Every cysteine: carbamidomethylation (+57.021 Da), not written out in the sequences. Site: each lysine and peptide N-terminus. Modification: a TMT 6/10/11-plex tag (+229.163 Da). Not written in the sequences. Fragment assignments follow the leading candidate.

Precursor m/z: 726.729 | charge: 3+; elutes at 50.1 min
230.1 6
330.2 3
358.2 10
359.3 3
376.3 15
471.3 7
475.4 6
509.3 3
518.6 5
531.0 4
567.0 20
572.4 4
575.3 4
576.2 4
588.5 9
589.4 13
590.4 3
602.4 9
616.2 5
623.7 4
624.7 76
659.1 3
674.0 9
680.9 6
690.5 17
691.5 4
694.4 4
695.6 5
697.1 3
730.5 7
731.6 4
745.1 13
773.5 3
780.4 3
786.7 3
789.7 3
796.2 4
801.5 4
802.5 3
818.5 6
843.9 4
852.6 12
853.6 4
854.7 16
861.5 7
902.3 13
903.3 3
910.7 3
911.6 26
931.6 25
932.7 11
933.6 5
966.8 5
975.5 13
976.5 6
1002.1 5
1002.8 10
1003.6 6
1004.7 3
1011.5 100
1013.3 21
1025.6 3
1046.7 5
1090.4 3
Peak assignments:
mz,ion
624.7,b8²⁺
931.6,y6
567.0,b7²⁺
690.5,y4
854.7,y12²⁺
376.3,y1
902.3,b13²⁺ or y13-H2O²⁺
745.1,b10²⁺
589.4,y3
852.6,b12²⁺
932.7,y6 isotope
358.2,b1
602.4,b3
471.3,b2
861.5,b5
730.5,b4
475.4,y2
680.9,b9²⁺
818.5,y5
1046.7,y7
731.6,b4 isotope
801.5,y5-NH3
691.5,y4 isotope
330.2,a1
590.4,y3 isotope
What it could be:
  QIMQMRDDLQTNVK (confidence 0.99)
Molecular formula: C86[13C]8H162N24[15N]2O28S2
Monoisotopic mass: 2177.1702 Da
Share of listed intensity explained: 50%
Bond coverage: 12 of 13
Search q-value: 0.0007
Organism: Pelagomonas calceolata
Precursor neutral mass: 2177.165 Da
Residues whose order the peaks leave open: R6-D7

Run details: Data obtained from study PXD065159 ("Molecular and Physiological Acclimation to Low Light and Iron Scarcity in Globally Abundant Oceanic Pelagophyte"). Sample species: Pelagomonas calceolata. Experimental condition: strain: CCMP1756; material: cells; medium: Aquil synthetic seawater; mixed conditions: iron replete, deplete and resupply at high and low light, day and night, plus pooled reference; fraction: 3. Enzyme: trypsin. MS/MS on LTQ Orbitrap Velos, fragmentation by CID. Fragments were measured at unit resolution, so match them within 0.5 m/z.